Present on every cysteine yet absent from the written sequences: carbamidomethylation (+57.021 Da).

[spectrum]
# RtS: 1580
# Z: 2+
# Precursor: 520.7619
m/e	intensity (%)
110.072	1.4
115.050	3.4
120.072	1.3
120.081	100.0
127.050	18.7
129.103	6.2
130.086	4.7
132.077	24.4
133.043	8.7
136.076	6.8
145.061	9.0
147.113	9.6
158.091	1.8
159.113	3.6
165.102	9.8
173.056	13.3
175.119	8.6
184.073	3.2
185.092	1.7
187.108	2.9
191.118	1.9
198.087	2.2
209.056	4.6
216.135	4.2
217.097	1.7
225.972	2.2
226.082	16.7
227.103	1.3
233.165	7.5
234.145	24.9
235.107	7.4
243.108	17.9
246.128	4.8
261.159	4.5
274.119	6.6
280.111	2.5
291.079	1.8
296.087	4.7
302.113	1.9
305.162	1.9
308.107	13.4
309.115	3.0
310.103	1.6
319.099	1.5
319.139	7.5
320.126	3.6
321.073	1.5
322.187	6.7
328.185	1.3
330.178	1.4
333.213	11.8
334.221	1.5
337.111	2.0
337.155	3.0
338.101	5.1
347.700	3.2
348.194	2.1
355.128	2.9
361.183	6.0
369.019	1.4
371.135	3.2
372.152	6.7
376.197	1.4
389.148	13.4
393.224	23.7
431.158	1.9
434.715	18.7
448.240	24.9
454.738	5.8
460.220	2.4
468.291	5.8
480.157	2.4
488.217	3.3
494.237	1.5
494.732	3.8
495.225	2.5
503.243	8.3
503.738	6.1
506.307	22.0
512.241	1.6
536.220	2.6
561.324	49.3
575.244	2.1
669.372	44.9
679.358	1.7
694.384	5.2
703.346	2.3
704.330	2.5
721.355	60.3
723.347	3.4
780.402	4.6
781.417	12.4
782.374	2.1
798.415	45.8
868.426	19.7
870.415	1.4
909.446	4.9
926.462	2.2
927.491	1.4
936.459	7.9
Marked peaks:
mz,ion
175.119,y1+
322.187,y2+
393.224,y3+
506.307,y4+
669.372,y5+
798.415,y6+
243.108,b2+
372.152,b3+
158.091,y1-NH3+
305.162,y2-NH3+
376.197,y3-NH3+
780.402,y6-H2O+
909.446,y7-NH3+
454.738,y7-H2O++
226.082,b2-NH3+
355.128,b3-NH3+
348.194,internal-YLA
120.081,Imm-F
136.076,Imm-Y
Peptide: NQEYLAFR [0.99]
Formula: C47H69N13O14
Theoretical neutral mass: 1039.5087 Da
Explained intensity: 37%
Bond coverage: 6 of 7
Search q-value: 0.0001
Observed mass: 1039.509 Da
Another precursor seems to contribute: GDFCIDVSK (2+), giving y1+ 147.113, b2+ 173.056, y2+ 234.145, b3+ 320.126, y3+ 333.213, y4+ 448.240, b4+ 480.157, y5+ 561.324, y6+ 721.355, y7+ 868.426

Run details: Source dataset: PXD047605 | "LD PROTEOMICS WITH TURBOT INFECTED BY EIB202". Sample: Scophthalmus maximus. Sample conditions: material: liver lipid droplets; time: 48 hours post-injection; treatment: PBS injection (control). Protease for the digest: trypsin. These are HCD spectra acquired on Q Exactive HF.